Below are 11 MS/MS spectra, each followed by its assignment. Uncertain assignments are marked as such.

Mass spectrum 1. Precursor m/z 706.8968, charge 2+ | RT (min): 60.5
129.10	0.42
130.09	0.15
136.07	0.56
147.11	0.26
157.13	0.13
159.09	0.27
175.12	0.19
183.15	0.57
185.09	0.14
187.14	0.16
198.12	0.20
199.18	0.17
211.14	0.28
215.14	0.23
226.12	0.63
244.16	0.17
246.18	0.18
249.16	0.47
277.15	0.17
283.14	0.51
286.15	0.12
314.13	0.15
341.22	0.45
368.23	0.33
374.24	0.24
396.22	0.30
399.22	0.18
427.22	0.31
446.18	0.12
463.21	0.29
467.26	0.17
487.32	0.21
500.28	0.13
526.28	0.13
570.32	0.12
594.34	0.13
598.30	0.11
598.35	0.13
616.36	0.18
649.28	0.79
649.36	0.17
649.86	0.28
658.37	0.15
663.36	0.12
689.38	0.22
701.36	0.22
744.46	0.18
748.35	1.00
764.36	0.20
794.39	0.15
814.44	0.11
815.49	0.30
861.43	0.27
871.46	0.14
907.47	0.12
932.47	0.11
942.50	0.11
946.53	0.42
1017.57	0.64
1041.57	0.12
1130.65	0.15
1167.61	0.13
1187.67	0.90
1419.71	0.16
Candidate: PQGLAMAKEIGAVK - 99%
Chemical formula: C62H109N17O18S; Mass error: -4.7 ppm; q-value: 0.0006; Protein's organism: Mus musculus
Assigned peaks:
mz,ion
129.10,y1-H2O
130.09,y1-NH3
147.11,y1
198.12,a2
226.12,b2
246.18,y2
283.14,b3
341.22,int. IGAV
368.23,a4
374.24,y4
396.22,b4
399.22,b8 2+
467.26,b5
487.32,y5
500.28,y10-H2O 2+
594.34,y12 2+
598.30,b6
598.35,y6-H2O
616.36,y6
649.36,y13-H2O 2+
649.86,y13-NH3 2+
658.37,y13 2+
744.46,y7
815.49,y8
946.53,y9
1017.57,y10
1130.65,y11
1167.61,b12
1187.67,y12

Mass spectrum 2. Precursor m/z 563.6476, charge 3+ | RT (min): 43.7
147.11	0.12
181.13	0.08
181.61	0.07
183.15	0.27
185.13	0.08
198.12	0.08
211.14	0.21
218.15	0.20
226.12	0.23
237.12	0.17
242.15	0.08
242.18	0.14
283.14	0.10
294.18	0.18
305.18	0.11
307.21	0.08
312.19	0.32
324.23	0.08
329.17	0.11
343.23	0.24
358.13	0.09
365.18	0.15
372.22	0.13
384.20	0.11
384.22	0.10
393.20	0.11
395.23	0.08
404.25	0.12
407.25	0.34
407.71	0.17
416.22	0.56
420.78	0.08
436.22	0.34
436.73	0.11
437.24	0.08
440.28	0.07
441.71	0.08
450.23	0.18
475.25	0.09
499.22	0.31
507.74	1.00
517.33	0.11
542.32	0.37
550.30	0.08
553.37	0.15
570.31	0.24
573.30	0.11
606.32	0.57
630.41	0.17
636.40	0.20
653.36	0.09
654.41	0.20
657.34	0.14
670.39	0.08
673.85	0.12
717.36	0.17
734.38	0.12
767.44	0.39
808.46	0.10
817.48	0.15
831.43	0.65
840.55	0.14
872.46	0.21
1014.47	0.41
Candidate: KLTPITYPQGLAM[+57.0215]AK - 70%
Assigned peaks:
mz,ion
147.11,y1
218.15,y2
242.18,b2
343.23,b3
436.73,y8 2+
440.28,b4
553.37,b5
573.30,y5-NH3
636.40,b6-H2O
654.41,b6
673.85,y12 2+
817.48,b7
872.46,y8

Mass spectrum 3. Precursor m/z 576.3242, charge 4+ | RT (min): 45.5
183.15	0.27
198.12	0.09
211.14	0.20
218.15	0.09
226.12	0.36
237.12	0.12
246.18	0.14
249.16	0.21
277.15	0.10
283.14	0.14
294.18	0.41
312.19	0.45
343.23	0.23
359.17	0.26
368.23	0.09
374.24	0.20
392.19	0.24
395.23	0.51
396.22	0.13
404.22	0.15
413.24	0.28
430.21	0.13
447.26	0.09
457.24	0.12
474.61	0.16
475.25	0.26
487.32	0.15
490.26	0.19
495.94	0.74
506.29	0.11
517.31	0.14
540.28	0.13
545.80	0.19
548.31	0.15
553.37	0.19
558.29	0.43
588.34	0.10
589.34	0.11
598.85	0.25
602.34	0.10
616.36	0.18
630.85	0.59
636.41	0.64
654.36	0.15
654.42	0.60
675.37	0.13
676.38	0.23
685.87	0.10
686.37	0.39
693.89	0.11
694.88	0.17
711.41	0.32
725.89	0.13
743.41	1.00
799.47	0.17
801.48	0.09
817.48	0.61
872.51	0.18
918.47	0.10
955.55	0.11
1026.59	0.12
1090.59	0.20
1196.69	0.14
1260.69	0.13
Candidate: KLTPITYPQGLAM[+15.9949]AK[+57.0215]EIGAVK - 90%
Chemical formula: C104H176N26O30S; Mass error: -3.9 ppm; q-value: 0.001; Protein's organism: Mus musculus
Assigned peaks:
mz,ion
183.15,int. PI-CO
198.12,int. PQ-CO
211.14,int. PI
226.12,int. PQ
246.18,y2
283.14,int. PQG
294.18,int. LTP-H2O
312.19,int. LTP
343.23,b3
374.24,y4
396.22,int. PQGL
413.24,int. TPIT
475.25,int. PITY
487.32,y5
495.94,y14 3+
545.80,y10 2+
553.37,b5
598.85,y12-CH4SO 2+
602.34,y11 2+
616.36,y6
630.85,y12 2+
636.41,b6-H2O
654.42,b6
685.87,y13-H2O 2+
686.37,b19 3+
694.88,y13 2+
711.41,y14-CH4SO 2+
743.41,y14 2+
799.47,b7-H2O
801.48,y7
817.48,b7
872.51,y8
955.55,y9-CH4SO
1026.59,y10-CH4SO
1090.59,y10
1196.69,y12-CH4SO
1260.69,y12

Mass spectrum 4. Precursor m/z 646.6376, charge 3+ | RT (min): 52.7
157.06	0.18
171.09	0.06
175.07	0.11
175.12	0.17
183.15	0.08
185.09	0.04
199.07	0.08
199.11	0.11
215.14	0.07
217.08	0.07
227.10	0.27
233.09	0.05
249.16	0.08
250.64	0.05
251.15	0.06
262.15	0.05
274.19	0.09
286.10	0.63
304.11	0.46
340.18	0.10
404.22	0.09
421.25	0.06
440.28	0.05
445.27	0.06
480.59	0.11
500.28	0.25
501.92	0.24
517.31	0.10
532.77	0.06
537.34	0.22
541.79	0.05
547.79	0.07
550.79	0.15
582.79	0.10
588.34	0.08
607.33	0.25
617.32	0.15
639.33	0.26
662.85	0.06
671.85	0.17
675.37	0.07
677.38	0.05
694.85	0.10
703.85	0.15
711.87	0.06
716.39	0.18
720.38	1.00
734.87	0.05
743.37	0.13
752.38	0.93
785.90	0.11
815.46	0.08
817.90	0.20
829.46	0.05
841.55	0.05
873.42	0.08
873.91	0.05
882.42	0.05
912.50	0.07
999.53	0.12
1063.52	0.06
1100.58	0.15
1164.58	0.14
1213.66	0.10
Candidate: SSEMPELTSM[+15.9949]H[+57.0215]TLFVR - 70%
Assigned peaks:
mz,ion
157.06,b2-H2O
175.07,b2
175.12,y1
199.07,int. SE-H2O
199.11,int. PE-CO
215.14,int. LT
217.08,int. SE
227.10,int. PE
274.19,y2
286.10,b3-H2O
304.11,b3
340.18,int. PEL
404.22,y3-NH3
421.25,y3
517.31,y4-NH3
550.79,y9-CH4SO 2+
582.79,y9 2+
607.33,y10-CH4SO 2+
639.33,y10 2+
671.85,y11-CH4SO 2+
694.85,y11-H2O 2+
703.85,y11 2+
720.38,y12-CH4SO 2+
743.37,y12-H2O 2+
752.38,y12 2+
785.90,y13-CH4SO 2+
817.90,y13 2+
829.46,y6
873.42,y14-H2O 2+
873.91,y14-NH3 2+
882.42,y14 2+
912.50,y7-CH4SO
999.53,y8-CH4SO
1063.52,y8
1100.58,y9-CH4SO
1164.58,y9
1213.66,y10-CH4SO

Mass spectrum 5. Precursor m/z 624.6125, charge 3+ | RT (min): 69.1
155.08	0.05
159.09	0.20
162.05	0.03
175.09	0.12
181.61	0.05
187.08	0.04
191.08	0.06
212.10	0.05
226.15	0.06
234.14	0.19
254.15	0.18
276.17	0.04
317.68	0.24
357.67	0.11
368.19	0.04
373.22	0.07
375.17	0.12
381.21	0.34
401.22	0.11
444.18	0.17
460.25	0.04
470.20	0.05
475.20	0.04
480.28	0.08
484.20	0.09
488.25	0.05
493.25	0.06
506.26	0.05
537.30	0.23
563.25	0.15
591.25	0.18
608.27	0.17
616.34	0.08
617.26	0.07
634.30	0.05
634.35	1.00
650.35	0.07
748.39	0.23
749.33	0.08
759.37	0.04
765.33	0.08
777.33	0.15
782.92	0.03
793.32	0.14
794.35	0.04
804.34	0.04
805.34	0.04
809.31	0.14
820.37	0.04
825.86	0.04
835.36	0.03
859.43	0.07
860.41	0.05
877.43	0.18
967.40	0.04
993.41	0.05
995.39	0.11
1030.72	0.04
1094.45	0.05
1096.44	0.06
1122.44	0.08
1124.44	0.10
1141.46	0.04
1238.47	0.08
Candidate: DGDRFWW[+31.9898]ENPGVFSK - 50%; else DGDRFW[+31.9898]WENPGVFSK - 40%
Too few site-determining ions to place the modification firmly.
Protein's organism: Mus musculus
Assigned peaks (top candidate):
mz,ion
155.08,int. PG
159.09,Imm-W
212.10,int. NP
234.14,y2
254.15,int. PGV
317.68,y6 2+
368.19,int. NPGV
381.21,y3
401.22,int. PGVF
444.18,b4
480.28,y4
488.25,int. PGVFS
537.30,y5
563.25,a5
591.25,b5
616.34,y6-H2O
634.35,y6
748.39,y7
749.33,a6
777.33,b6
859.43,y8-H2O
860.41,y8-NH3
877.43,y8
967.40,a7
995.39,b7
1096.44,a8
1124.44,b8
1238.47,b9

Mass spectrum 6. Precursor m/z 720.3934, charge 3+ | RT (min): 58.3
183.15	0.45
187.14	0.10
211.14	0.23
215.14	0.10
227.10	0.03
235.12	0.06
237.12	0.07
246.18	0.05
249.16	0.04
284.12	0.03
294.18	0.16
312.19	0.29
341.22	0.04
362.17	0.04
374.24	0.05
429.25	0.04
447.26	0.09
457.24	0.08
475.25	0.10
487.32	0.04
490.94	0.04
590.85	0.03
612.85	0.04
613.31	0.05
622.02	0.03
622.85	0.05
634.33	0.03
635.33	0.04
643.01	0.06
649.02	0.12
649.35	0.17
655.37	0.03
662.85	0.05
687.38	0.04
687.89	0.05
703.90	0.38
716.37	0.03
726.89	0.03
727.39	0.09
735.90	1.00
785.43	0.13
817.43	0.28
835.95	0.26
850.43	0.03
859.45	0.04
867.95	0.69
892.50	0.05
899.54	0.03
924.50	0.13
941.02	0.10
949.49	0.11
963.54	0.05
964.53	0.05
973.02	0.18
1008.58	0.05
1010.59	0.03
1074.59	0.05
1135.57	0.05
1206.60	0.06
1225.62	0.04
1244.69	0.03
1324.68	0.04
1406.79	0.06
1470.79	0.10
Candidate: unknown

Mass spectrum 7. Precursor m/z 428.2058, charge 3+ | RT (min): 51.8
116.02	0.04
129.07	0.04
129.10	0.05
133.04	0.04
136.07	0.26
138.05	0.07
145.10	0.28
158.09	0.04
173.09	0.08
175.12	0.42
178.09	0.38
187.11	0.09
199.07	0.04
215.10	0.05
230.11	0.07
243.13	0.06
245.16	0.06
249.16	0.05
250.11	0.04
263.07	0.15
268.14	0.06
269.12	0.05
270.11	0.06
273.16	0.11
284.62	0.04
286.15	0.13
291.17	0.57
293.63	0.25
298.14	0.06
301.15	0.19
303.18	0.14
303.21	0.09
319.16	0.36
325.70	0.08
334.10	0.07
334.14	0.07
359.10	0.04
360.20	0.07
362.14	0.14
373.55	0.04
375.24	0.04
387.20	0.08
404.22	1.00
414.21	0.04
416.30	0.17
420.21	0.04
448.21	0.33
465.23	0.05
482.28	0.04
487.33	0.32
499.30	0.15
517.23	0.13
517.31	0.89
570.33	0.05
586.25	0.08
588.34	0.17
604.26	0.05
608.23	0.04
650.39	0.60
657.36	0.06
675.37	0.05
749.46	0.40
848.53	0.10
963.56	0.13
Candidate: [+42.0106]-YLEC[+57.0215]SALTQR - 90%
Chemical formula: C54H87N15O19S; Mass error: -5.3 ppm; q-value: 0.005
Assigned peaks:
mz,ion
133.04,Imm-C(cam)
136.07,Imm-Y
158.09,y1-NH3
175.12,y1
178.09,a1
230.11,int. TQ
243.13,int. LE
286.15,y2-NH3
291.17,a2
301.15,b2-H2O
303.18,y2
319.16,b2
387.20,y3-NH3
404.22,y3
420.21,a3
448.21,b3
499.30,y4-H2O
517.31,y4
570.33,y5-H2O
588.34,y5
608.23,b4
657.36,y6-H2O
675.37,y6

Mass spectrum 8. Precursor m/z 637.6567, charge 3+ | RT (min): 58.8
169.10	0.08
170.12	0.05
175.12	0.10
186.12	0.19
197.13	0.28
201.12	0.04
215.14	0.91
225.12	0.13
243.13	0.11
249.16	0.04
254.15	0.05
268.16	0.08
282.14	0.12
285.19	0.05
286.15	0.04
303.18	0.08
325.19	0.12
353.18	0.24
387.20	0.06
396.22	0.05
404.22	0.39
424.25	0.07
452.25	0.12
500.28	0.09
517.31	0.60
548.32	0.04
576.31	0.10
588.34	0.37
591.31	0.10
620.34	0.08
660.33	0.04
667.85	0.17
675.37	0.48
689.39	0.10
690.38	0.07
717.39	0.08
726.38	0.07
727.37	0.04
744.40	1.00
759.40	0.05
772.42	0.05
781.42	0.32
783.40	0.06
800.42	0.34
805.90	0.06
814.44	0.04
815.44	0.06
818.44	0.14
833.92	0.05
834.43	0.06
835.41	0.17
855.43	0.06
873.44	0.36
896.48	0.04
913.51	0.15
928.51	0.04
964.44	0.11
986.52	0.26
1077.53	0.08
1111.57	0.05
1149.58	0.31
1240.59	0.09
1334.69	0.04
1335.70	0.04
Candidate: EIGSVK[+57.0215]YLEC[+57.0215]SALTQR - 70%
Assigned peaks:
mz,ion
175.12,y1
215.14,a2
225.12,b2-H2O
243.13,b2
282.14,b3-H2O
285.19,int. VK[+57.0215]
286.15,y2-NH3
303.18,y2
387.20,y3-NH3
404.22,y3
500.28,y4-NH3
517.31,y4
588.34,y5
591.31,int. K[+57.0215]YLE
675.37,y6
834.43,b7
835.41,y7
964.44,y8
1077.53,y9
1240.59,y10

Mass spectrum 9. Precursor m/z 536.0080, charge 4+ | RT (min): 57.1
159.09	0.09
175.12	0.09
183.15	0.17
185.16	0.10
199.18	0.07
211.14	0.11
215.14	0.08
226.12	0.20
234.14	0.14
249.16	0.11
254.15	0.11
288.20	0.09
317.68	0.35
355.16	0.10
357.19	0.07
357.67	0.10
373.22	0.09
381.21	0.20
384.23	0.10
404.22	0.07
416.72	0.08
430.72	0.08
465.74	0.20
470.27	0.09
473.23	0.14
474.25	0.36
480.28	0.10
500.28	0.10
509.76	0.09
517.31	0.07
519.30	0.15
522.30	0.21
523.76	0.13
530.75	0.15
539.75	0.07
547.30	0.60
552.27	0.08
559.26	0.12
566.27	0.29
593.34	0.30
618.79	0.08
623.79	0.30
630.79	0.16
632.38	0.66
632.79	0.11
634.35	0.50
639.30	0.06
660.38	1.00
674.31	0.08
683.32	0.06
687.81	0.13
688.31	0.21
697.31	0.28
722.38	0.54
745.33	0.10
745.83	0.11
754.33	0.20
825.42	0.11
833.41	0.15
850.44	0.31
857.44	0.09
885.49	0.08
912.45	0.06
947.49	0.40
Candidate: LRDGDRFWW[+31.9898]ENPGVFSK - 55%; else LRDGDRFW[+31.9898]WENPGVFSK - 35%
Too few site-determining ions to place the modification firmly.
Protein's organism: Mus musculus
Assigned peaks (top candidate):
mz,ion
159.09,Imm-W
234.14,y2
254.15,int. PGV
317.68,y6 2+
357.19,b6 2+
381.21,y3
430.72,b7 2+
480.28,y4
523.76,b8 2+
623.79,b9-H2O 2+
632.79,b9 2+
634.35,y6
688.31,b10-H2O 2+
697.31,b10 2+
745.33,b11-H2O 2+
745.83,b11-NH3 2+
754.33,b11 2+

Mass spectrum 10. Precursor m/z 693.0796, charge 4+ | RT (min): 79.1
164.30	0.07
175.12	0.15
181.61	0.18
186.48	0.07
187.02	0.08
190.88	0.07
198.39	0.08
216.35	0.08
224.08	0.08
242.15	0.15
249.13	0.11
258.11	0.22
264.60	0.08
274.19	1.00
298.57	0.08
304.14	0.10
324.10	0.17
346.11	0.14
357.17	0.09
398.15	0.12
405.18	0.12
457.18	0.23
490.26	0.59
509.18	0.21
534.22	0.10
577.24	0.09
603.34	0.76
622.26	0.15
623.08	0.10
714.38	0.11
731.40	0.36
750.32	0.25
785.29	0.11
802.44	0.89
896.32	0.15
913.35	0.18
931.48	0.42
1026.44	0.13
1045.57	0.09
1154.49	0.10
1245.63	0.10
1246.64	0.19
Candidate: YC[+57.0215]GQLQM[+31.9898]IQEQISNLEAQITDVR - 90%
Chemical formula: C115H189N33O42S2; Mass error: -7.8 ppm; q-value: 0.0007; Protein's organism: Homo sapiens
Assigned peaks:
mz,ion
175.12,y1
242.15,int. QL
258.11,int. QE
274.19,y2
324.10,b2
346.11,int. C[+57.0215]GQ
357.17,int. NLE
405.18,int. LQM[+31.9898]
490.26,y4
509.18,b4
534.22,int. M[+31.9898]IQE
603.34,y5
622.26,b5
714.38,y6-NH3
731.40,y6
750.32,b6
802.44,y7
896.32,b7-NH3
913.35,b7
931.48,y8
1026.44,b8
1154.49,b9
1245.63,y11

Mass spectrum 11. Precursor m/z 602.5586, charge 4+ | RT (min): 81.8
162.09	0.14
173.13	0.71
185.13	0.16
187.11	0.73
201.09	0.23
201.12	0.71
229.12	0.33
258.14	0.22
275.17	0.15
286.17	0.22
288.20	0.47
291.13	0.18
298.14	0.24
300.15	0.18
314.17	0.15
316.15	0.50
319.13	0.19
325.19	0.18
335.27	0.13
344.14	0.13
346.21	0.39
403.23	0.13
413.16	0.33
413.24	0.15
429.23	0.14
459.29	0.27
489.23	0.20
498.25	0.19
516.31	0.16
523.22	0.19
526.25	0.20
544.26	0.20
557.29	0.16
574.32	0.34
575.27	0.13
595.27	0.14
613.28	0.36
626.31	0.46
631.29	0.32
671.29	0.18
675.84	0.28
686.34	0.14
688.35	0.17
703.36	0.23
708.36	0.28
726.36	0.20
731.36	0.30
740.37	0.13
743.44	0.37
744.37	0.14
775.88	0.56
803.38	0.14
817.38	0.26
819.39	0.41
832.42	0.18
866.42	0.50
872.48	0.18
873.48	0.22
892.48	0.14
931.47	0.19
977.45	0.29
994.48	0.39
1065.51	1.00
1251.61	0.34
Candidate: SLDLDSIIAEVK[+58.0055]AQYEDIAQK - 75%
Assigned peaks:
mz,ion
173.13,a2
185.13,int. IA
201.09,int. AE
201.12,b2
229.12,int. LD
258.14,y2-NH3
275.17,y2
286.17,int. VK[+58.0055]
298.14,b3-H2O
300.15,int. AEV
314.17,int. IAE
316.15,b3
344.14,int. DLD
346.21,y3
413.24,int. IAEV
429.23,b4
459.29,y4
489.23,y8-NH3 2+
526.25,b5-H2O
544.26,b5
557.29,y5-NH3
574.32,y5
613.28,b6-H2O
626.31,y10 2+
631.29,b6
675.84,y11 2+
703.36,y6
726.36,b7-H2O
731.36,y12-H2O 2+
740.37,y12 2+
744.37,b7
775.88,y13 2+
832.42,y14 2+
866.42,y7
977.45,y8-NH3
994.48,y8
1065.51,y9
1251.61,y10

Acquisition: Organism: Mus musculus. Experimental condition: material: neutrophils; treatment: fMLP; bait GST-Rac1-G15A; extract: GST-Rac1-G15A pull-down, high-pH reversed-phase fractions. Protease used: trypsin. Fragmentation by HCD; spectra measured on Orbitrap Fusion Lumos.